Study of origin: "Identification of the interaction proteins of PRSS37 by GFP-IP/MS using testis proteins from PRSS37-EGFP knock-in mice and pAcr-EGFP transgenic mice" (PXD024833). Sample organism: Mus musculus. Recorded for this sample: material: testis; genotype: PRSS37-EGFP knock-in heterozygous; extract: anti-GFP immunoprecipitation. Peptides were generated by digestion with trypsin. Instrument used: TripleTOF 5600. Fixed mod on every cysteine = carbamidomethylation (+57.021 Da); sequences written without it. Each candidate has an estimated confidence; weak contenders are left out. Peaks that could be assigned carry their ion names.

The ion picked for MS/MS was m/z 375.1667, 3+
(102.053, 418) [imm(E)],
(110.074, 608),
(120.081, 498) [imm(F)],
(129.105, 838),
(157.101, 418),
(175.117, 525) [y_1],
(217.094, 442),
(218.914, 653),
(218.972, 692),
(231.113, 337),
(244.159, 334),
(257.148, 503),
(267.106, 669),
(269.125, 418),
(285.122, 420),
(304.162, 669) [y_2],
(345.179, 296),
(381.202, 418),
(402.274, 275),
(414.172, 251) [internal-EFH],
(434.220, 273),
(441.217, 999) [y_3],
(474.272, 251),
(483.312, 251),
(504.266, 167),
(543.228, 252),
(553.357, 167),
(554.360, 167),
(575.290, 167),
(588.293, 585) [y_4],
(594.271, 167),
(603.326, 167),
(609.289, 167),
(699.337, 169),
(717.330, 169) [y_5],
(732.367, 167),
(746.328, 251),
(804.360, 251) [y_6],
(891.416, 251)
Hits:
* TMSSEFHER [very high, 99%]
Modified residues: none; Formula: C46H70N14O17S; Calculated mass: 1122.4764 Da; Backbone bonds with an ion: 6 of 8; Taxon: Mus musculus